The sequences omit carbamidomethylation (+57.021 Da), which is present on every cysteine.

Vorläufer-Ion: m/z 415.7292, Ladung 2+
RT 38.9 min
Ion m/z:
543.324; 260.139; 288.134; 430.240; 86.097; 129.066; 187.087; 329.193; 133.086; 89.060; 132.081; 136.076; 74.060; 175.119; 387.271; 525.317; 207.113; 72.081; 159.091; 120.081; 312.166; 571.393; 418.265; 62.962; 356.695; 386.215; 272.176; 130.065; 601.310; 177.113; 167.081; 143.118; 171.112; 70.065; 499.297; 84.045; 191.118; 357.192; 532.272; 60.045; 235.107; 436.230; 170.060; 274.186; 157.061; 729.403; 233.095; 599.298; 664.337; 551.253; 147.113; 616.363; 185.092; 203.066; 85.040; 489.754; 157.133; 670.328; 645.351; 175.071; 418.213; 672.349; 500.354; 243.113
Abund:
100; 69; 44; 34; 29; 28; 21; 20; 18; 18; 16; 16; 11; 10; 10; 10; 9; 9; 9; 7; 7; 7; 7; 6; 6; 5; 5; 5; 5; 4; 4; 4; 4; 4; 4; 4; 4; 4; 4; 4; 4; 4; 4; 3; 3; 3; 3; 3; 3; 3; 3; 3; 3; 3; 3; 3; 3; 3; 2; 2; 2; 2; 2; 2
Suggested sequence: TWLTPGR - 99%
Mods: none
Molecular formula: C38H59N11O10
Monoisotopic mass: 829.4446 Da
Error: -1.0 ppm
Matched intensity: 56%
Bond coverage: 5 of 6
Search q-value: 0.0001
From protein: Slr1855 protein (slr1855, P73606)
Protein positions: 66-72
Organism: Synechocystis sp.
Residues the ladder does not order: P5-G6
Peak assignments: [(543.324, "y5"), (260.139, "a2"), (288.134, "b2"), (430.240, "y4"), (86.097, "L/I immonium"), (329.193, "y3"), (74.060, "a1"), (175.119, "y1"), (525.317, "y5-H2O"), (207.113, "y4-NH3++"), (159.091, "W immonium"), (312.166, "y3-NH3"), (356.695, "y6-NH3++"), (70.065, "P immonium"), (729.403, "y6")]

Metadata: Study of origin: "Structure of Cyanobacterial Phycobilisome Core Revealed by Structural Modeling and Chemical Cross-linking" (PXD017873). Sample origin: Synechocystis sp. PCC 6803 substr. GT-S. Recorded for this sample: treatment: BS3 chemical cross-linking. Enzyme: trypsin. Spectra from Q Exactive HF.